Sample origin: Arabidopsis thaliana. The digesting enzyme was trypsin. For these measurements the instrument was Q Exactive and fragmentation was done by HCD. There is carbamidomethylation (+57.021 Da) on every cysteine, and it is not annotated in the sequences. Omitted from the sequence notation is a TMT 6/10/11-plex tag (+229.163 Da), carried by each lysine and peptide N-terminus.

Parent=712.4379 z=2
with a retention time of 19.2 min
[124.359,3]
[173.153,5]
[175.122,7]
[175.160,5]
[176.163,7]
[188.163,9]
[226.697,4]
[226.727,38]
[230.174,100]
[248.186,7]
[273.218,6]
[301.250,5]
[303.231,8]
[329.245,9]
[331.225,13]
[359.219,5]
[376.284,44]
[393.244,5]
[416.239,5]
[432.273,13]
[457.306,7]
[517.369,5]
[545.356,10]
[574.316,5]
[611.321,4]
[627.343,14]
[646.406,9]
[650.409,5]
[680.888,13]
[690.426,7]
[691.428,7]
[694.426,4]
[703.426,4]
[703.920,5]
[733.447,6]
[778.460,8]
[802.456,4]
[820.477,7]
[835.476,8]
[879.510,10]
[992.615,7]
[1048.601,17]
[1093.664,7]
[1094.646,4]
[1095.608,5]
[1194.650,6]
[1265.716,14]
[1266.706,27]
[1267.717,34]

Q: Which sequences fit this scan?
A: TTLTSSLDK (confidence 0.99)

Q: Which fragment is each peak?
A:
y_1: 376.28
y_4: 691.43
y_5: 778.46
y_6: 879.51
y_7: 992.62
y_8: 1093.66
b_1: 331.23
b_2: 432.27
b_3: 545.36
b_4: 646.41
b_5: 733.45
b_6: 820.48
b_8: 1048.60
b_6-18: 802.46
a_1: 303.23
a_3: 517.37
parent-18(2+): 703.43
parent-17(2+): 703.92
tag ion: 230.17